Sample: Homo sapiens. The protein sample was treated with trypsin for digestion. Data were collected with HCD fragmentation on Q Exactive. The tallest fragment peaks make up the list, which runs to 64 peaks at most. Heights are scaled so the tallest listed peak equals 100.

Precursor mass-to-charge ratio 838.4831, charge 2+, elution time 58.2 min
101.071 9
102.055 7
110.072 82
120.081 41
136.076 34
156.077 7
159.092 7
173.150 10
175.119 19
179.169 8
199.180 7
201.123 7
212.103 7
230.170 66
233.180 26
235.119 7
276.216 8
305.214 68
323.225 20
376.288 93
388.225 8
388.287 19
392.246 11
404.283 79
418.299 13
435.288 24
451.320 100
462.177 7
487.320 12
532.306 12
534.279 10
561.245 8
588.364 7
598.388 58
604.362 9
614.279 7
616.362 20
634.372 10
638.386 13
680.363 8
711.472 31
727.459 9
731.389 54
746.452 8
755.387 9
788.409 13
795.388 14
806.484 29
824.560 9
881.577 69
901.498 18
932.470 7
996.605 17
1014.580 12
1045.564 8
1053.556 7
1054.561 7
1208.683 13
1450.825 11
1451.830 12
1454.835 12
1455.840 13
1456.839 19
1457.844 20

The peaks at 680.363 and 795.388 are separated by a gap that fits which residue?
The match is asparagine (N) with deamidation: gap 115.025, residue mass 115.027.

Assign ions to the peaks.
y1 +K(tmtpro) = 451.320; y2 +F = 598.388; y3 +L = 711.472; y4 +L = 824.560; y5 +G = 881.577; y6 +N(deam) = 996.605; b1 +(tmtpro)-V = 404.283; b3 +M(ox)E = 680.363; b4 +N(deam) = 795.388; y8-CH4SO = 1208.683; b2-CH4SO = 487.320; b3-CH4SO = 616.362; b4-CH4SO = 731.389; b5-CH4SO = 788.409; b6-CH4SO = 901.498; b7-CH4SO = 1014.580; a1 = 376.288; parent-CH4SO++ = 806.484; imm E = 102.055; imm F = 120.081; intact tag = 305.214

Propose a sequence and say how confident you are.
{"(tmtpro)-VM(ox)EN(deam)GLLFK(tmtpro)": 0.99}

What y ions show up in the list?
y1, y2, y3, y4, y5 and y6.

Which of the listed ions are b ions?
b1, b3 and b4.

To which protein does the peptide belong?
Glycerol-3-phosphate dehydrogenase 1-like protein (GPD1L, Q8N335), residues 172 to 180.

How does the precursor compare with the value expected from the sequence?
Error in ppm: +0.3 (calculated m/z 838.4829).